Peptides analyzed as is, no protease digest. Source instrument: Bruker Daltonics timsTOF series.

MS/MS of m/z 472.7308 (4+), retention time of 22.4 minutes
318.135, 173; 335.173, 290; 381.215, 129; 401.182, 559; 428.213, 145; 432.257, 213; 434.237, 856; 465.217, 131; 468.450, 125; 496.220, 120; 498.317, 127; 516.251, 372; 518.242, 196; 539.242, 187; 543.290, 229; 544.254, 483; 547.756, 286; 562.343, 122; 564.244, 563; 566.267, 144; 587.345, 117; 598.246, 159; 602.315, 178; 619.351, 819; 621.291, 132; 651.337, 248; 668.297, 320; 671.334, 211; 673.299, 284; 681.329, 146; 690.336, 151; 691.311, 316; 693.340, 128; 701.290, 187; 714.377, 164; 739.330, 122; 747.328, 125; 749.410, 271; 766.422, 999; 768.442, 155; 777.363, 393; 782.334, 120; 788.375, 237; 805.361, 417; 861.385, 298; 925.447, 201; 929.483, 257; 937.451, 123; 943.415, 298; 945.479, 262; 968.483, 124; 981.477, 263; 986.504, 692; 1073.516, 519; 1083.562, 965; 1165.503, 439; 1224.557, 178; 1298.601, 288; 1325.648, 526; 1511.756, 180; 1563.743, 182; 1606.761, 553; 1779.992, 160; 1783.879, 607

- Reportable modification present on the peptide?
  No, none.

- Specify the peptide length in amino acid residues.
  Its length is 16 residues.

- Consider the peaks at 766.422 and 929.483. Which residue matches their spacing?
  Observed 163.061, residue mass 163.063, matched to tyrosine (Y).

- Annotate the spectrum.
  y3+ at 335.173, y4+ at 434.237, y5+ at 562.343, y6+ at 619.351, y7+ at 766.422, y8+ at 929.483, y9+ at 986.504, y10+ at 1083.562, y13+ at 1511.756, b5+ at 668.297, b6+ at 805.361, b13++ at 777.363, y3-NH3+ at 318.135, y6-NH3+ at 602.315, y7-NH3+ at 749.410, internal-FGKV at 432.257, internal-DKYH at 544.254

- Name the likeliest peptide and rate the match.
  NFDKYHPGYFGKVGMK, firm

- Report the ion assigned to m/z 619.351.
  m/z 619.351 represents y6+, namely the last 6 residues (GKVGMK), charge 1+.

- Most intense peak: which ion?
  The ion y7+ accounts for m/z 766.422: the last 7 residues (FGKVGMK), charge 1+.

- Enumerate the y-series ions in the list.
  y3, y4, y5, y6, y7, y8, y9, y10 and y13.